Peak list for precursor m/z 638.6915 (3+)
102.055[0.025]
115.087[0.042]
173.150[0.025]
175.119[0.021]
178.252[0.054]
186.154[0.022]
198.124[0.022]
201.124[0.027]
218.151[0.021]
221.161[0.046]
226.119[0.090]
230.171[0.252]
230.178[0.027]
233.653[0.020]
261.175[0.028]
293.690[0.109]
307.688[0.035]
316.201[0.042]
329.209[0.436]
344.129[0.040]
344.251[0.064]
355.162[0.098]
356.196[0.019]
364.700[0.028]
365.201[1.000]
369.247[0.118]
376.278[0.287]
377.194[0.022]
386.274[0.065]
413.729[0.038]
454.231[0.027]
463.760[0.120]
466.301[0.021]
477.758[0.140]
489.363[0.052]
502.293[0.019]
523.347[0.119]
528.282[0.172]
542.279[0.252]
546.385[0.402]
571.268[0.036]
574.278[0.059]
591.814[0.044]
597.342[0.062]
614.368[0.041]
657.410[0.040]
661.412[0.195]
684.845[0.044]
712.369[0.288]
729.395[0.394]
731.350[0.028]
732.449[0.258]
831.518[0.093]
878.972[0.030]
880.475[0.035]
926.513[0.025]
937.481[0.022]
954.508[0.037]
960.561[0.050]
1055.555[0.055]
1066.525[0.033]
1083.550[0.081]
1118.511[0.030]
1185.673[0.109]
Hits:
- (+229.16)-RPMDPQEVADGLK(+229.16) | very strong
Modifications: a TMT 6/10/11-plex tag on the N-terminus and a TMT 6/10/11-plex tag on K13 | Theoretical neutral mass: 1913.0446 Da | Matched intensity: 72% | Cleavages seen: 11 of 12 | Precursor neutral mass: 1913.053 Da
Peaks accounted for: 376.278 y1; 489.363 y2; 546.385 y3; 661.412 y4; 732.449 y5; 831.518 y6; 960.561 y7; 1185.673 y9; 386.274 b1; 614.368 b3; 307.688 b3^2; 729.395 b4; 365.201 b4^2; 413.729 b5^2; 954.508 b6; 477.758 b6^2; 1083.550 b7; 542.279 b7^2; 591.814 b8^2; 684.845 b10^2; 466.301 b2-17; 233.653 b2-17^2; 597.342 b3-17; 712.369 b4-17; 356.196 b4-18^2; 937.481 b6-17; 1066.525 b7-17; 926.513 a6; 1055.555 a7; 198.124 int. PQ-28; 226.119 int. PQ; 344.129 int. PMD; 355.162 int. PQE; 454.231 int. PQEV; 102.055 immonium E; 230.171 whole tag

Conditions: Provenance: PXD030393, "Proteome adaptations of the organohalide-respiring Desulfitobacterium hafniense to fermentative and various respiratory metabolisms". In terms of species, the sample is from Desulfitobacterium hafniense DCB-2. Experimental condition: strain: DCB-2; material: cells; extract: OFF-Gel peptide fraction; fraction: 02. Enzyme used for proteolysis: trypsin. The spectra come from Orbitrap Fusion Lumos, and fragmentation was by HCD.